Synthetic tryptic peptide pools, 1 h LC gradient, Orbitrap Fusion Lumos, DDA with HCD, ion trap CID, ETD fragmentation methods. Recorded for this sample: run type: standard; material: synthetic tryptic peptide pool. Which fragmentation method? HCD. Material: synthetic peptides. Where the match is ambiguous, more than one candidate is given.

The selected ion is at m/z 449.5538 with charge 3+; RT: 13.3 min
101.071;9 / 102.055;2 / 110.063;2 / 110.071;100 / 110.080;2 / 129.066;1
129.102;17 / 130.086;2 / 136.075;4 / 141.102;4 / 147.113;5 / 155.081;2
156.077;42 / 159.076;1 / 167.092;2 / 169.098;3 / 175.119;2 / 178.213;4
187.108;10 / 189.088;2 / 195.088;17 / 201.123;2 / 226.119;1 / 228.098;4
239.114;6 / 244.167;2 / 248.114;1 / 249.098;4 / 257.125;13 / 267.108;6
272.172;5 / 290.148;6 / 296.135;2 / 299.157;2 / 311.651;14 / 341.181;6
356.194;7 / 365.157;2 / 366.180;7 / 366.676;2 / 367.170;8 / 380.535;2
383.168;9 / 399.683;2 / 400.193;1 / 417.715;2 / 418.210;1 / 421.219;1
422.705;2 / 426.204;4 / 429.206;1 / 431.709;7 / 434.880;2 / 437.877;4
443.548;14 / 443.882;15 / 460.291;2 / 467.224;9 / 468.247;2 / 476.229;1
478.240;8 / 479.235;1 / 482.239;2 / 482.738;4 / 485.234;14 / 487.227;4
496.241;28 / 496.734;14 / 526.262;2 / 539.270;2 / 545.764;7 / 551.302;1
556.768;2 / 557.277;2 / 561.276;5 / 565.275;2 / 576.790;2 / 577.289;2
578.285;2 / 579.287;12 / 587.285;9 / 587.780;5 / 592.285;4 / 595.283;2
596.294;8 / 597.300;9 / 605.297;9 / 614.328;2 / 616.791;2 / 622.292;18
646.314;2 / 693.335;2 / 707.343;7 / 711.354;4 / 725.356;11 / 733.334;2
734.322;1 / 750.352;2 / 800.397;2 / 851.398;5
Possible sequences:
1. HGTSLTQHEVTH (0.99)
Modifications: none
Molecular formula: C56H87N19O20
Calculated monoisotopic mass: 1345.6375 Da
Bonds covered: 11 of 11
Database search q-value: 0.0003
Observed mass: 1345.640 Da
Termini: one end was not made by the enzyme
Fragment matches: 156.08: y1; 257.13: y2; 129.07: y2 2+; 356.19: y3; 485.23: y4; 622.29: y5; 311.65: y5 2+; 750.35: y6; 851.40: y7; 426.20: y7 2+; 482.74: y8 2+; 526.26: y9 2+; 576.79: y10 2+; 605.30: y11 2+; 195.09: b2; 296.14: b3; 383.17: b4; 597.30: b6; 299.16: b6 2+; 725.36: b7; 431.71: b8 2+; 545.76: b10 2+; 596.29: b11 2+; 239.11: y2-H2O; 467.22: y4-H2O; 733.33: y6-NH3; 366.68: y6-H2O 2+; 367.17: y6-NH3 2+; 365.16: b4-H2O; 478.24: b5-H2O; 579.29: b6-H2O; 290.15: b6-H2O 2+; 707.34: b7-H2O; 422.71: b8-H2O 2+; 487.23: b9-H2O 2+; 587.29: b11-H2O 2+; 587.78: b11-NH3 2+; 167.09: a2; 443.55: prec-H2O 3+; 443.88: prec-NH3 3+; 159.08: internal GT; 189.09: internal TS; 201.12: internal SL; 249.10: internal HE-H2O; 267.11: internal HE; 366.18: internal HEV; 101.07: immonium Q; 102.06: immonium E; 110.07: immonium H; 479.24: b5-H2O 13C; 577.29: y10 2+ 13C